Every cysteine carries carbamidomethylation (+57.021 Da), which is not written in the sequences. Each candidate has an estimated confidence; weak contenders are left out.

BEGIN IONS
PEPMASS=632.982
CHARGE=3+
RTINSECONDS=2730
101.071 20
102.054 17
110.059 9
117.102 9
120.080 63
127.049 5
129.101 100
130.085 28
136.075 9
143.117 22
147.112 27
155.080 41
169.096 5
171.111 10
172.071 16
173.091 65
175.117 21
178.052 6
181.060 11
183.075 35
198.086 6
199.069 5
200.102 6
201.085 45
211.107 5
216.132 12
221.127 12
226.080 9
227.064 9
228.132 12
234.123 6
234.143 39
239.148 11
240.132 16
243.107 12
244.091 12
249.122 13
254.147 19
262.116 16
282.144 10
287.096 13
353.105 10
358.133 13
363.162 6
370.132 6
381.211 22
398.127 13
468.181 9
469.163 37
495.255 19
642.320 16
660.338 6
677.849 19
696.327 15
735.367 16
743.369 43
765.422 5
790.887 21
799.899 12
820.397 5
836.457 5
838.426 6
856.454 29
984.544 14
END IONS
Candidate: EAVQDGNAQKITFNFSK
Estimated confidence: very high, 99%
PTMs: none
Chemical formula: C83H129N23O28
Theoretical neutral mass: 1895.9377 Da
Share of listed intensity explained: 72%
Bonds covered: 11 of 16
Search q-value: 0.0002
Source protein: Lipoprotein (SCO4231, Q9L0R0)
Organism: Streptomyces coelicolor
Neutral mass: 1895.924 Da
Order taken from the database: E1-A2, V3-Q4, G6-Q9
Matched peaks:
- imm(Q), 101.071
- a1, 102.054
- imm(F), 120.080
- y1-H2O, 129.101
- y1-NH3, 130.085
- int. AV-CO, 143.117
- y1, 147.112
- int. AV, 171.111
- int. GN, 172.071
- a2, 173.091
- b2-H2O, 183.075
- int. AQ, 200.102
- b2, 201.085
- y2-H2O, 216.132
- int. TF-CO, 221.127
- int. VQ, 228.132
- int. FN-CO, 234.123
- y2, 234.143
- int. GNA, 243.107
- int. QD, 244.091
- int. TF, 249.122
- int. FN, 262.116
- b3-H2O, 282.144
- int. DGN, 287.096
- int. DGNA, 358.133
- int. TFN, 363.162
- y3, 381.211
- y4, 495.255
- y5, 642.320
- y12²⁺, 677.849
- y13²⁺, 735.367
- y6, 743.369
- y14-NH3²⁺, 790.887
- y7, 856.454
- y8, 984.544

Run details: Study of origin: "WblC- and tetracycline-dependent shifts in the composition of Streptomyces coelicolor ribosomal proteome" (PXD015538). Origin (species): Streptomyces coelicolor A3(2). Conditions of this sample: strain: A3(2); material: 70S ribosome fraction; genotype: wild type; treatment: untreated. Enzyme: trypsin. Acquisition: HCD on Q Exactive.